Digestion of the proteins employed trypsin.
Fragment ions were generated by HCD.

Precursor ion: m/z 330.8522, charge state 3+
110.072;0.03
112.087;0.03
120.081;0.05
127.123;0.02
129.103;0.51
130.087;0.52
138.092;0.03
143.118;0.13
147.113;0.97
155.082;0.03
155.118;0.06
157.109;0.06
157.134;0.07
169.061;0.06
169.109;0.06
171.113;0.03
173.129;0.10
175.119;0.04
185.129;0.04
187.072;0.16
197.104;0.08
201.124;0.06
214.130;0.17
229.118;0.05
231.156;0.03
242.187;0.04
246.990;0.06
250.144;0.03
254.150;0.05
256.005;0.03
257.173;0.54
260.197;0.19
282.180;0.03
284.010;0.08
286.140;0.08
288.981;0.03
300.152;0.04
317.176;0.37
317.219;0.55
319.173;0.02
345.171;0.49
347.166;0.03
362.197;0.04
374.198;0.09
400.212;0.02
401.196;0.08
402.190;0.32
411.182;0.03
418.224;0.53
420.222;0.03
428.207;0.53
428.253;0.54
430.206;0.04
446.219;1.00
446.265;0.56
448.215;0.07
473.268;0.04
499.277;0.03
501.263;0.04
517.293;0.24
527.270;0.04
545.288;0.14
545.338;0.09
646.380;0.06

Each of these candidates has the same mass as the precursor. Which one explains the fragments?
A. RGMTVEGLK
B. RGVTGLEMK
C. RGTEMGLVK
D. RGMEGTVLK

Answer: A

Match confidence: very high, 99%
Marked peaks: 147.113 (y1 +K), 260.197 (y2 +L), 317.219 (y3 +G), 446.265 (y4 +E), 646.380 (y6 +TV), 214.130 (b2 +RG), 345.171 (b3 +M), 446.219 (b4 +T), 545.288 (b5 +V), 129.103 (y1-18), 130.087 (y1-17), 242.187 (y2-18), 428.253 (y4-18), 197.104 (b2-17), 428.207 (b4-18), 317.176 (a3), 418.224 (a4), 517.293 (a5), 143.118 (GL-28 internal), 169.061 (EG-18 internal), 171.113 (GL internal), 173.129 (TV-28 internal), 187.072 (EG internal), 201.124 (TV internal), 229.118 (VE internal), 286.140 (VEG internal), 112.087 (immonium R-17)